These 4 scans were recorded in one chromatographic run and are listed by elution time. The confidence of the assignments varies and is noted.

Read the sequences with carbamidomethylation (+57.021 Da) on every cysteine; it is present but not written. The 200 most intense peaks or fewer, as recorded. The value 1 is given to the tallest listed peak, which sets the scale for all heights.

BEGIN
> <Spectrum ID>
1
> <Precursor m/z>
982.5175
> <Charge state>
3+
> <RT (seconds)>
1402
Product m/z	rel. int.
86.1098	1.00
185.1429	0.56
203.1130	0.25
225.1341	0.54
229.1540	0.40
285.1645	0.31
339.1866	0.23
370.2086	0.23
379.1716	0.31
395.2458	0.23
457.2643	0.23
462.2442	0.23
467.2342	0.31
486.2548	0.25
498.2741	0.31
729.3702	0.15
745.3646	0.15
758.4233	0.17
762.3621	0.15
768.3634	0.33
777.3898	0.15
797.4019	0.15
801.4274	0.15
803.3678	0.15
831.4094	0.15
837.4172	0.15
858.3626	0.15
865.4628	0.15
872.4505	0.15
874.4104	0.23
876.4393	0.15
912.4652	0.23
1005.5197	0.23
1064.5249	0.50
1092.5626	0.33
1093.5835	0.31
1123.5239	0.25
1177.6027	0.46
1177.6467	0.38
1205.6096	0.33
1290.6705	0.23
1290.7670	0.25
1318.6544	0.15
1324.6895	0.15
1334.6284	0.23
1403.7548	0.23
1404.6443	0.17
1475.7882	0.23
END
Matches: unassigned

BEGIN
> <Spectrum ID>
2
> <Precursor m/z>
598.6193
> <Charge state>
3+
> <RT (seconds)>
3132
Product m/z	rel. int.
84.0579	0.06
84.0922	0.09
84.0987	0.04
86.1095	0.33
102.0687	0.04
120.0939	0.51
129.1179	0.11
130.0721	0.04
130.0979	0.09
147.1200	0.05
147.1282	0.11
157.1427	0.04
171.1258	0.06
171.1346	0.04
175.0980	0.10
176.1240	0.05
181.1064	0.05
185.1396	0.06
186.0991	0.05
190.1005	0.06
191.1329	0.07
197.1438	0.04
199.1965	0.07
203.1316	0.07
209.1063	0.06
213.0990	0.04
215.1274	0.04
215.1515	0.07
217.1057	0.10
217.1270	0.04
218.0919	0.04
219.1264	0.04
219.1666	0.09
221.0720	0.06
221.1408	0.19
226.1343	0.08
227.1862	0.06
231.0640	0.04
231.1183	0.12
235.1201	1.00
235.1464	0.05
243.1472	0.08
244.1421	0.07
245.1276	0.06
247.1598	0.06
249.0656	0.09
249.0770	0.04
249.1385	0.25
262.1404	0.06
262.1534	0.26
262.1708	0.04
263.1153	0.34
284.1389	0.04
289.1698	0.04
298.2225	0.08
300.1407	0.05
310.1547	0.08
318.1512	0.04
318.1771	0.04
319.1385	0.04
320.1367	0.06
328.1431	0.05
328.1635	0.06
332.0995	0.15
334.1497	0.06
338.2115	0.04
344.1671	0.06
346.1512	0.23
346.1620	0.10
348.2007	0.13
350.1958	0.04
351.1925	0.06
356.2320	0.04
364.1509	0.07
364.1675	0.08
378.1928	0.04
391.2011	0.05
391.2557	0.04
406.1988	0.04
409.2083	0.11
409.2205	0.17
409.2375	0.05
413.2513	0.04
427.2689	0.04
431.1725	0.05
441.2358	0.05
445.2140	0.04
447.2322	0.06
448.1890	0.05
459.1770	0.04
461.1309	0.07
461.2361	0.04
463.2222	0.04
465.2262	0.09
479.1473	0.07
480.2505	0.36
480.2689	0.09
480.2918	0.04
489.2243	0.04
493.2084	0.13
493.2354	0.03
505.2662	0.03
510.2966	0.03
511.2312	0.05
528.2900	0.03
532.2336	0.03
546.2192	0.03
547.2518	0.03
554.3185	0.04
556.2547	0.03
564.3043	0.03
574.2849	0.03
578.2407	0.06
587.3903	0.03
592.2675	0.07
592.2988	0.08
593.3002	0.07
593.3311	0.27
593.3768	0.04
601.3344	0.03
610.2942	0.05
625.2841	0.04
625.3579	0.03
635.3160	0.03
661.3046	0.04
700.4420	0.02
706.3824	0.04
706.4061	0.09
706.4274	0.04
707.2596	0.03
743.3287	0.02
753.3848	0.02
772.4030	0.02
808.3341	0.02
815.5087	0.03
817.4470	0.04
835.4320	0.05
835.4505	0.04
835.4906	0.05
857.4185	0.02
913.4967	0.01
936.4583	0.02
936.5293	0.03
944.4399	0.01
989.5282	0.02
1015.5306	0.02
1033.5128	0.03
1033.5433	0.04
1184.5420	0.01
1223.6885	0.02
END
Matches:
- FSIPYTEYSIAPYDK, probability 55%
Identified fragments: y3^2 at 213.0990, b2-18 at 217.1057, y2 at 262.1404, b3 at 348.2007, y6 at 706.3824

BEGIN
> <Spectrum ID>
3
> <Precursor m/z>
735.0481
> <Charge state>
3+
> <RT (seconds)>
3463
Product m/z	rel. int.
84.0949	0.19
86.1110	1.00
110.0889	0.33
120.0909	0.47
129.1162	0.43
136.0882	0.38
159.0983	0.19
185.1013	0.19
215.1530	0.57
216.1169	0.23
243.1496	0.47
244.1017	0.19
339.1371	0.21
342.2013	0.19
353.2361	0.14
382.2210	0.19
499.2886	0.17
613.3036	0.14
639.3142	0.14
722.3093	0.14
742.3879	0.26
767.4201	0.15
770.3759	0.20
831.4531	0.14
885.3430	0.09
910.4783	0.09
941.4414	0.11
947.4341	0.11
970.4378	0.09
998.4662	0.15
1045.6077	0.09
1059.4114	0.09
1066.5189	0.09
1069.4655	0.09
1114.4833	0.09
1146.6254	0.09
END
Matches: no peptide assigned

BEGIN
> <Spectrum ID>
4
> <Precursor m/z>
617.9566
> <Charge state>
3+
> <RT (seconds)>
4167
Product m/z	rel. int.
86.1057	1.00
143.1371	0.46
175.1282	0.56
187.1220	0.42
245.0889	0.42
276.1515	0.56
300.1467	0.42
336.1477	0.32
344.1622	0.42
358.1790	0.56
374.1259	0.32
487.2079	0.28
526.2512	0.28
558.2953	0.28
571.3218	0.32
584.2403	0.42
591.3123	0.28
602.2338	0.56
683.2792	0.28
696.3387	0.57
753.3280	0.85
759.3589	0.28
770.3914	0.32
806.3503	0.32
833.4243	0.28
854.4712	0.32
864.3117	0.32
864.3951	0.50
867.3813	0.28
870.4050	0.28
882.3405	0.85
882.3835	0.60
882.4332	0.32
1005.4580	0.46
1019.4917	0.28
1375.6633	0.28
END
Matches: none found

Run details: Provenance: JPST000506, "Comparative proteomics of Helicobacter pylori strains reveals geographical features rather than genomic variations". The sample: organism: Helicobacter pylori. Peptides were produced with trypsin as the protease.